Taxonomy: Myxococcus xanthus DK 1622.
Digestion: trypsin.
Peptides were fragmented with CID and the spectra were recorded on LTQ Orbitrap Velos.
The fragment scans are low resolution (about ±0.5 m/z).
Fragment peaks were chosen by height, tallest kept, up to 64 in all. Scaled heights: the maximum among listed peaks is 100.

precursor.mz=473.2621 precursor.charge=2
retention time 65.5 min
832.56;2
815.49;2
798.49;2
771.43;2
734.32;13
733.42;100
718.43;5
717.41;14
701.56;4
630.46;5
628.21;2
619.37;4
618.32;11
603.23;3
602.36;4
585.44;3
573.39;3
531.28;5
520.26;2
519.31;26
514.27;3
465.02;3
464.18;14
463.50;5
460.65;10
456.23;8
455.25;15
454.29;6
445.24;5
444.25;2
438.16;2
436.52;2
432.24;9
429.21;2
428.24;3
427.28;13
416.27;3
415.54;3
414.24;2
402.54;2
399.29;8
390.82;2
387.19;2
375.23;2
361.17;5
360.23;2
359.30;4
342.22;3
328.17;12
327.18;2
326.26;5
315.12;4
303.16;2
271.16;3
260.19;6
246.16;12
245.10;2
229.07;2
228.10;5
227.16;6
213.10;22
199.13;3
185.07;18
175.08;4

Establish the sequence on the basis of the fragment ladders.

In neutral form, the 2+ precursor at m/z 473.2621 has a mass of 944.510 Da.

The y ladder begins at 19.018 (water plus a proton) and is read from the C-terminus:
y1 175.08: +156.06 = R
y2 361.17: +186.09 = W
y3 432.24: +71.07 = A
y4 519.31: +87.07 = S
y5 618.32: +99.01 = V
y6 733.42: +115.10 = D
MH+ exceeds the last y ion by 212.10, corresponding to a gap that fits D + P, or L/I + V (order open)

For the b series, read from the N-terminus and start from a proton (1.007):
b2 213.10: +212.09 = a gap that fits D + P, or L/I + V (order open)
b3 328.17: +115.07 = D
b4 427.28: +99.11 = V
b5 514.27: +86.99 = S
b6 585.44: +71.17 = A
b7 771.43: +185.99 = W
MH+ - H2O - last b ion: 156.08 = R

These singly charged ions give only part of the sequence: [gap 212.09]DVSAWR.

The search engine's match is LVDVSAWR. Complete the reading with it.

- LV: calculated 212.152, observed 212.09
The whole peptide comes to 944.508 Da, against 944.510 measured.

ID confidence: confident
Explained peaks: [(175.08, "y(1) +R"), (361.17, "y(2) +W"), (432.24, "y(3) +A"), (519.31, "y(4) +S"), (618.32, "y(5) +V"), (733.42, "y(6) +D"), (213.10, "b(2) +LV"), (328.17, "b(3) +D"), (427.28, "b(4) +V"), (514.27, "b(5) +S"), (585.44, "b(6) +A"), (771.43, "b(7) +W"), (414.24, "y(3)-H2O"), (815.49, "y(7)-NH3"), (185.07, "a(2)"), (399.29, "a(4)"), (464.18, "p-H2O^2+"), (428.24, "b(4) iso1"), (520.26, "y(4) iso1"), (619.37, "y(5) iso1"), (734.32, "y(6) iso1")]